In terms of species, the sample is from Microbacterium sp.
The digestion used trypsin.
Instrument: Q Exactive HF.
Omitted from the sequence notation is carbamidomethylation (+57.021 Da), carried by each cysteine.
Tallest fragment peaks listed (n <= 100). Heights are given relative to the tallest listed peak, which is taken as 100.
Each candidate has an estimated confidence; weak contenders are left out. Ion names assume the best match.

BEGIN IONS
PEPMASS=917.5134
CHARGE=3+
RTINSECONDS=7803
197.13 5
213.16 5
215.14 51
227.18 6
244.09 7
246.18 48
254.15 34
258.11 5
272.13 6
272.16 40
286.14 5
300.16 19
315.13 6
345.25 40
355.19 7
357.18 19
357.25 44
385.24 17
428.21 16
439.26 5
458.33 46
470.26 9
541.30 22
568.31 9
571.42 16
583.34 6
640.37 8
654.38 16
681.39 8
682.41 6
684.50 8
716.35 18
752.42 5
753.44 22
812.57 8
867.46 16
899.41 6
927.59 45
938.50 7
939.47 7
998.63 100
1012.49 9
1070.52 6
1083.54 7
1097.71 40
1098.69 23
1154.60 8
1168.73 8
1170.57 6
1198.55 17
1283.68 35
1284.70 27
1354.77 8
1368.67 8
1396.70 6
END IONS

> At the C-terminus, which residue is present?
Residue: lysine (K).

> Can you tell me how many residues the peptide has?
Number of residues: 27.

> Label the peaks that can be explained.
- 998.63: y9
- 215.14: b2
- 246.18: y2
- 458.33: y4
- 927.59: y8
- 357.25: a4
- 1097.71: y10
- 272.16: b3
- 345.25: y3
- 254.15: b3-H2O
- 300.16: int(LAD)
- 357.18: int(DQL)
- 716.35: b7
- 385.24: b4
- 571.42: y5
- 428.21: int(ADQL)
- 568.31: int(PKAAAE)
- 470.26: int(DQLI)
- 1168.73: y11
- 812.57: y7
- 1154.60: b12
- 684.50: y6
- 244.09: int(DQ)
- 227.18: int(LI)
- 315.13: int(ADQ)
- 286.14: int(DAV)
- 258.11: int(ADA)
- 197.13: b2-H2O

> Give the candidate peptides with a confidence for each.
{"ITGITDDPKAAAELADAVADQLIIVVK": 0.99}

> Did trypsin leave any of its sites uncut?
The count is 1, after K9.

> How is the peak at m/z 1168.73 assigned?
m/z 1168.73: y11, the last 11 residues (AVADQLIIVVK), charge 1+.

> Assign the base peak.
You are looking at y9 at m/z 998.63, which corresponds to the last 9 residues (ADQLIIVVK), charge 1+.

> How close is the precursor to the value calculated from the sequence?
theoretical_mz=917.5111; error=+2.6 ppm.